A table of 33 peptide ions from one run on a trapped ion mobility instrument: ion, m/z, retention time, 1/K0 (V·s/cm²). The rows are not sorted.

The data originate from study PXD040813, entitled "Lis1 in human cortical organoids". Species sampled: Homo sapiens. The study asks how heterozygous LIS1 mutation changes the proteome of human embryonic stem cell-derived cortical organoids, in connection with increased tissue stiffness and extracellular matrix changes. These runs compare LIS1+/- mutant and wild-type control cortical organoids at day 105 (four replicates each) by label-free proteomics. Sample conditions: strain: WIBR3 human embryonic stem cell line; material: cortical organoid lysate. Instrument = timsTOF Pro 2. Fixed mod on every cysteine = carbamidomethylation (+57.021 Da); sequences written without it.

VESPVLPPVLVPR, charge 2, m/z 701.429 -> 1/K0 0.941, RT 64.7 min
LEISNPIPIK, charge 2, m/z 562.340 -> 1/K0 0.871, RT 53.4 min
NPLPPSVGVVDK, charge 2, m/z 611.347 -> 1/K0 0.898, RT 39.1 min
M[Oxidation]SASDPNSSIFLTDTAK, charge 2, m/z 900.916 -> 1/K0 1.065, RT 44.5 min
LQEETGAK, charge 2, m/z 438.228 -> 1/K0 0.753, RT 3.5 min
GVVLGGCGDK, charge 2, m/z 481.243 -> 1/K0 0.789, RT 13.8 min
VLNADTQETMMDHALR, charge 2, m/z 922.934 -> 1/K0 1.122, RT 41.6 min
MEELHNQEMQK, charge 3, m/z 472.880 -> 1/K0 0.787, RT 11.1 min
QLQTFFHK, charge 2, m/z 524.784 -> 1/K0 0.819, RT 26.3 min
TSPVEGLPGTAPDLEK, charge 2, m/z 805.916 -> 1/K0 1.001, RT 48.2 min
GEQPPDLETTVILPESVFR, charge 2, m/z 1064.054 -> 1/K0 1.162, RT 77.9 min
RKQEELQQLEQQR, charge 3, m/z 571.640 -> 1/K0 0.777, RT 20.8 min
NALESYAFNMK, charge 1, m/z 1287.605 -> 1/K0 1.542, RT 49.2 min
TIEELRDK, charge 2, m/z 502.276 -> 1/K0 0.816, RT 10.0 min
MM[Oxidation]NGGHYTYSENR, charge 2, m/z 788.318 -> 1/K0 0.956, RT 10.1 min
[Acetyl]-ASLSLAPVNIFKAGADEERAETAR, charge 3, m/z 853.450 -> 1/K0 1.061, RT 70.8 min
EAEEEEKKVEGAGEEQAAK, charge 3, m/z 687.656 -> 1/K0 0.879, RT 13.8 min
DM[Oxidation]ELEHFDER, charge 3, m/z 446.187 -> 1/K0 0.727, RT 25.3 min
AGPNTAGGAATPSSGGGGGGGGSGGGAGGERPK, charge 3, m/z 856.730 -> 1/K0 1.065, RT 9.6 min
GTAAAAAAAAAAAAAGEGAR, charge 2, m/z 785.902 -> 1/K0 1.107, RT 45.9 min
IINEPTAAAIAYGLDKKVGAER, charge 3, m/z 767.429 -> 1/K0 1.026, RT 53.4 min
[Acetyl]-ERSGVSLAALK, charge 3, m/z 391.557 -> 1/K0 0.700, RT 37.7 min
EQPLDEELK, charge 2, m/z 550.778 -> 1/K0 0.865, RT 28.4 min
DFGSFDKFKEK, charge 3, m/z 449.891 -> 1/K0 0.737, RT 32.2 min
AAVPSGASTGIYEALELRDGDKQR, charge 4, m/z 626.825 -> 1/K0 0.880, RT 50.6 min
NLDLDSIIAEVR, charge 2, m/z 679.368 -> 1/K0 0.906, RT 76.5 min
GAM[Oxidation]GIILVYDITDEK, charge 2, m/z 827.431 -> 1/K0 1.072, RT 66.2 min
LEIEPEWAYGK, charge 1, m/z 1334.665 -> 1/K0 1.543, RT 54.4 min
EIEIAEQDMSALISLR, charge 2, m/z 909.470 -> 1/K0 1.074, RT 78.3 min
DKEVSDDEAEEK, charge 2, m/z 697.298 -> 1/K0 0.916, RT 4.2 min
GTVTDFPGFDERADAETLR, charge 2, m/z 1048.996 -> 1/K0 1.169, RT 53.5 min
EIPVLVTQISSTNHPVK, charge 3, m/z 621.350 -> 1/K0 0.868, RT 50.5 min
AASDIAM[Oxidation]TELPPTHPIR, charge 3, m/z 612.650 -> 1/K0 0.824, RT 38.9 min